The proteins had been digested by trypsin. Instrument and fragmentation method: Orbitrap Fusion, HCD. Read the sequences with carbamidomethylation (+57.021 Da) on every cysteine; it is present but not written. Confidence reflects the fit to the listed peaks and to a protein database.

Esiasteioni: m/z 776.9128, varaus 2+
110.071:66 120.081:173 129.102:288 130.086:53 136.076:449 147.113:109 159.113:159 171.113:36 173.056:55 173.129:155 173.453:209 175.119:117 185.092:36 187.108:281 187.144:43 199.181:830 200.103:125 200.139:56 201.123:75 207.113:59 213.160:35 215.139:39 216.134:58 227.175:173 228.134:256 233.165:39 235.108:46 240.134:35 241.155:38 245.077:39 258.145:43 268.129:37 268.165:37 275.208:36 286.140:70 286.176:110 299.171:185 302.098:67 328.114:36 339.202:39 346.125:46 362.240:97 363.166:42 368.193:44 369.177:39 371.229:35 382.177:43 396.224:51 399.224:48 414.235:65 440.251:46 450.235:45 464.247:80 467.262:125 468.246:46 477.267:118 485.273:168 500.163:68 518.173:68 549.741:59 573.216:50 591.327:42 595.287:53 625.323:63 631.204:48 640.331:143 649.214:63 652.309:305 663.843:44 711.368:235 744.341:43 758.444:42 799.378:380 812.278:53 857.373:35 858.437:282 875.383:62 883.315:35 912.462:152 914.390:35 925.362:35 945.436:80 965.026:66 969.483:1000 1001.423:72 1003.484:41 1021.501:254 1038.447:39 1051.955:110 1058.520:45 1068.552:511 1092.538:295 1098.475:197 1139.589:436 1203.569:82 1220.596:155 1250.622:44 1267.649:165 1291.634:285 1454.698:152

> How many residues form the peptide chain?
Residue count: 15.

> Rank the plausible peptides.
SVVQAVGLFGMSTTR, confident

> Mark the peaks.
y9 969.483 | y10 1068.552 | y11 1139.589 | y7 799.378 | y6 652.309 | b2 187.108 | int. AVG 228.134 | int. VQA 299.171 | imm(F) 120.081 | b5 485.273 | y12 1267.649 | a2 159.113 | y8 912.462 | b5-H2O 467.262 | y1 175.119 | b3 286.176 | y4 464.247 | b4 414.235 | y12-H2O^2 625.323 | y5 595.287 | b4-H2O 396.224 | b5-NH3 468.246 | y12-NH3 1250.622 | b3-H2O 268.165
Apparently also in the isolation window: IIGDETDMYAQAYFAYDSKK, 3+, precursor 777.03. Ions: y1 147.113 | b2 227.175 | y2 275.208 | y3 362.240 | b4 399.224 | y4 477.267 | y5 640.331 | y6 711.368 | b7 744.341 | y7 858.437 | b8 875.383 | y8 1021.501 | b9 1038.447 | y9 1092.538 | y10 1220.596 | y11 1291.634 | y12 1454.698